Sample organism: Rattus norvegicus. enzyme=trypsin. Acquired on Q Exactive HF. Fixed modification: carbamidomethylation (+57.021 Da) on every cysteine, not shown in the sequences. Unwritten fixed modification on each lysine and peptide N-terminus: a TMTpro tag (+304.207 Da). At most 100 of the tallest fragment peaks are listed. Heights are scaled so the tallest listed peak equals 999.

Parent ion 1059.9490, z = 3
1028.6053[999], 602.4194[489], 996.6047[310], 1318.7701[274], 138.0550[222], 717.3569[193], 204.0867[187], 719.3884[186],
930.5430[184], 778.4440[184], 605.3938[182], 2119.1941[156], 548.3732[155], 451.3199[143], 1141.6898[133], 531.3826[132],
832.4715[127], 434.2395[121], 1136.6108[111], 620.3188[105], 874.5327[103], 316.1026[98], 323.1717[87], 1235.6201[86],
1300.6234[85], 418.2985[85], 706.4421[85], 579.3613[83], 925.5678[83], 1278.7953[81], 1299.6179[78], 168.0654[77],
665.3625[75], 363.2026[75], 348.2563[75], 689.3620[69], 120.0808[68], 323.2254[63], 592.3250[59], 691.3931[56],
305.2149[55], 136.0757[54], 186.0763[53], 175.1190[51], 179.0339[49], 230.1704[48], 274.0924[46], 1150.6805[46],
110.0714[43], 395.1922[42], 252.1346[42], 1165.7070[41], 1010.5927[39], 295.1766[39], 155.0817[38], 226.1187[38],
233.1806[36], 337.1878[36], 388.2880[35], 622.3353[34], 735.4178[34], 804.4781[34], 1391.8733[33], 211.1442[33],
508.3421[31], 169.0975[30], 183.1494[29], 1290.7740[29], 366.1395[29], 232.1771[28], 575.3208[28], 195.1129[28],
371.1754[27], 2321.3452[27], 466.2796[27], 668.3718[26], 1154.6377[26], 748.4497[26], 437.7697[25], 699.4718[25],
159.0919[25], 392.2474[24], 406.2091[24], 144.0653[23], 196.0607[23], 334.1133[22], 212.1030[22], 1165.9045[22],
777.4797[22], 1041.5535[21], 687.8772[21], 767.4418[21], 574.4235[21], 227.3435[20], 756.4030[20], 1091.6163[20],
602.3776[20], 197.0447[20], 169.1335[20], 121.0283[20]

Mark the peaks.
451.32: y1 +K, 548.37: y2 +P, 605.39: y3 +G, 706.44: y4 +T, 777.48: y5 +A, 874.53: y6 +P, 437.77: y6 2+, 466.28: y7 2+ +G, 1028.61: y8 +P, 1141.69: y9 +I, 930.54: y16 2+, 1091.62: y20 2+, 418.30: b1 +L, 531.38: b2 +L, 602.42: b3 +A, 699.47: b4 +P, 925.57: b6 +PE, 996.60: b7 +A, 1150.68: b9 +PG, 1318.77: b11 +PA, 1010.59: y8-H2O, 574.42: a3, 1290.77: a11, 155.08: int. PG, 169.10: int. AP, 183.15: int. IP-CO, 195.11: int. PP, 211.14: int. IP, 226.12: int. APG, 252.13: int. PGP, 323.17: int. APGP, 337.19: int. PPAA, 363.20: int. PAPP, 395.19: int. APPE, 434.24: int. PPPAA, 620.32: int. PPPAAW, 622.34: int. PPAAWV, 159.09: W immonium, 305.21: tag ion

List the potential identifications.
  LLAPPEAPGPAPPPAAWVIPGPATGPK - 99%

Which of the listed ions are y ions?
y1, y2, y3, y4, y5, y6, y7, y8, y9, y16 and y20.

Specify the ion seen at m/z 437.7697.
mz=437.7697; ion=y6 2+; description=the last 6 residues (PATGPK), charge 2+

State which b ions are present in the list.
b1, b2, b3, b4, b6, b7, b9 and b11.

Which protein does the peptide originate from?
Calmodulin regulated spectrin-associated protein family, member 3 (Camsap3, A0A8I6AHT4), residues 754 to 780.